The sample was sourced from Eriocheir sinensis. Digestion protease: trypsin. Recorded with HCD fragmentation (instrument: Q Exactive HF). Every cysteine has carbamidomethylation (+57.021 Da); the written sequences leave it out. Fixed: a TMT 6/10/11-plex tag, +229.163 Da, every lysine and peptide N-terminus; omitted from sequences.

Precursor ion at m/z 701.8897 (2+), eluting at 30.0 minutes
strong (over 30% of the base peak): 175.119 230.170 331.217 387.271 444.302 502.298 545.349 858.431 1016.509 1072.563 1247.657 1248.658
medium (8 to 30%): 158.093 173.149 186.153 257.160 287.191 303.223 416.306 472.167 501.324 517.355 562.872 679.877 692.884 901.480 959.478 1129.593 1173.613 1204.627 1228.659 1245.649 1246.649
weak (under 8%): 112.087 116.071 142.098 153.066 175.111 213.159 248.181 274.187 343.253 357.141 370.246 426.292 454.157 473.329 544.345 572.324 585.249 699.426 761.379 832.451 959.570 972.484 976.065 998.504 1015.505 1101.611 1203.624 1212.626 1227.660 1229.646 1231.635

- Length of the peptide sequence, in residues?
  A total of 11 residues.

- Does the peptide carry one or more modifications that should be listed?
  Yes. Modification(s): deamidation on N7.

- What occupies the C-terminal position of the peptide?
  Arginine, written R.

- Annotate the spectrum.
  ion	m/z
y1 +R	175.119
y2 +V	274.187
y3 +I	387.271
y4 +D	502.298
y7 +GSN(+0.98)	761.379
y8 +P	858.431
y9 +T	959.478
y10 +L	1072.563
b1 +T	331.217
b2 +L	444.302
b3 +T	545.349
b5 +PG	699.426
b7 +SN(+0.98)	901.480
b8 +D	1016.509
b9 +I	1129.593
b10 +V	1228.659
y1-NH3	158.093
y2-NH3	257.160
y3-NH3	370.246
b2-H2O	426.292
b8-H2O	998.504
a1	303.223
a2	416.306
a3	517.355
parent-H2O(2+)	692.884
int IV	213.159
int PGSN(+0.98)	357.141
int PGSN(+0.98)D	472.167
int PGSN(+0.98)DI	585.249
R-NH3 immonium	112.087
tag ion	230.170

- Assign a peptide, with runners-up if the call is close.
  TLTPGSN(+0.98)DIVR, probability 0.99

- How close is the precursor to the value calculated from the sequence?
  Calculated m/z 701.8906 implies an error of -1.3 ppm.

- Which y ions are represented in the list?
  y1, y2, y3, y4, y7, y8, y9 and y10.

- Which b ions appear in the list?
  b1, b2, b3, b5, b7, b8, b9 and b10.